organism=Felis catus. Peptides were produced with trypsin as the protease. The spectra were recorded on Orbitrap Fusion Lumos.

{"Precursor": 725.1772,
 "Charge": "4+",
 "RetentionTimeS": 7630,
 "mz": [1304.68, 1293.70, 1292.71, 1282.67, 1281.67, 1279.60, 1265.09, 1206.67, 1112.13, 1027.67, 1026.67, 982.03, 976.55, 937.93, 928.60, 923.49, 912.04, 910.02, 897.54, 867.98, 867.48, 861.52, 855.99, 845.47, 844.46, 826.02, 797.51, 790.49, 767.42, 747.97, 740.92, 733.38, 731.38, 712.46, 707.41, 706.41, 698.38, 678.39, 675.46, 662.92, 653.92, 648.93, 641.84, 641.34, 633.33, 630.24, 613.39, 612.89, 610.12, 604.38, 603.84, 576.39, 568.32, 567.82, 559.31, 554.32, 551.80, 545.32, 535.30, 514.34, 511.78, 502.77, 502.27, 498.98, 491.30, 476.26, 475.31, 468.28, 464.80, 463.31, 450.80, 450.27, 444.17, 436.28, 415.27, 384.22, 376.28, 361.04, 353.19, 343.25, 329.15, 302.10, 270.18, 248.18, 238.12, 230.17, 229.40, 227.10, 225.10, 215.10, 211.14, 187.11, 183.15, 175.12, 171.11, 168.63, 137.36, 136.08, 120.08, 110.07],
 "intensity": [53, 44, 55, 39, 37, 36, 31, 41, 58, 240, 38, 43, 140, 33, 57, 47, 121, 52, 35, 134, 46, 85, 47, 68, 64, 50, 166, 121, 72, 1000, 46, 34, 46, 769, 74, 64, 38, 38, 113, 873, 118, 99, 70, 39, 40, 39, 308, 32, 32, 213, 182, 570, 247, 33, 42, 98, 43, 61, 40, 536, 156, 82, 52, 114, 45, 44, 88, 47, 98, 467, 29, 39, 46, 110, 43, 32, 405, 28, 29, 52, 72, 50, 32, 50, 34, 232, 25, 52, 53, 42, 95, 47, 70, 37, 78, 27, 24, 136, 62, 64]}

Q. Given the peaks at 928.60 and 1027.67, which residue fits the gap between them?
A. Between the peaks lies a gap of 99.07, matching valine (V), for which the residue mass is 99.07.

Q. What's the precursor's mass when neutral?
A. First m/z − 1.00728, then × 4: 2896.680 Da.

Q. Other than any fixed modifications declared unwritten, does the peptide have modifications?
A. Yes. Mods: a TMT 6/10/11-plex tag on the N-terminus, a TMT 6/10/11-plex tag on K1 and a TMT 6/10/11-plex tag on K22.

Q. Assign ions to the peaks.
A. y1 +K(+229.16) at 376.28 | y2 +S at 463.31 | y3 +L at 576.39 | y4 +V at 675.46 | y5 +D at 790.49 | y6 +A at 861.52 | y7 +D at 976.55 | y11 at 1304.68 | b3 2+ +(+229.16)-K(+229.16)QN at 415.27 | b4 +V at 928.60 | b4 2+ at 464.80 | b5 +V at 1027.67 | b5 2+ at 514.34 | b7 2+ +PT at 613.39 | b8 2+ +V at 662.92 | b9 2+ +V at 712.46 | b10 2+ +A at 747.97 | b11 2+ +V at 797.51 | b12 2+ +G at 826.02 | b14 2+ +GD at 912.04 | b18 2+ at 1112.13 | b7-H2O 2+ at 604.38 | b8-H2O 2+ at 653.92 | internal VA at 171.11 | internal DV-CO at 187.11 | internal DV at 215.10 | internal VVA at 270.18 | internal DAD at 302.10 | internal VGGD at 329.15 | internal PTVVA at 468.28 | cleaved tag at 230.17

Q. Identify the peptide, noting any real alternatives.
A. (+229.16)-K(+229.16)QNVVPTVVAVGGDVDADVLSK(+229.16) (prob. 99%)

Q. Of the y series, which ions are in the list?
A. y1, y2, y3, y4, y5, y6, y7 and y11.